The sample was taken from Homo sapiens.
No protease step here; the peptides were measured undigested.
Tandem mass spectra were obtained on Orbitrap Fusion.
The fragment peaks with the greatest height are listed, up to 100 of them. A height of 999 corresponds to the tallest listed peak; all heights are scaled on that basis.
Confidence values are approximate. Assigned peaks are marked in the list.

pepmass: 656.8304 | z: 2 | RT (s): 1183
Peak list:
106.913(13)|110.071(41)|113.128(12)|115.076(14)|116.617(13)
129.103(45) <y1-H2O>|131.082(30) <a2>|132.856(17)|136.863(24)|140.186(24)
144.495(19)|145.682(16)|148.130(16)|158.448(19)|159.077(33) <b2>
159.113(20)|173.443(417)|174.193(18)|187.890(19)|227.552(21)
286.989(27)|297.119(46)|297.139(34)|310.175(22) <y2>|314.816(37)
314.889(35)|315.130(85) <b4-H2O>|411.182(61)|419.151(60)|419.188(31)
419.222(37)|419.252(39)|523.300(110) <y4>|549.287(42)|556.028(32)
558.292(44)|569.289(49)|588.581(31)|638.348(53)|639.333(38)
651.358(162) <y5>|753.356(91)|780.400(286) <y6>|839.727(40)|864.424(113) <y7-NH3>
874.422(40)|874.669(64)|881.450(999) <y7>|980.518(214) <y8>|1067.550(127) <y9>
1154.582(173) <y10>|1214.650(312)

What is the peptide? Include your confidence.
GTSSVTEQGRYK (99%)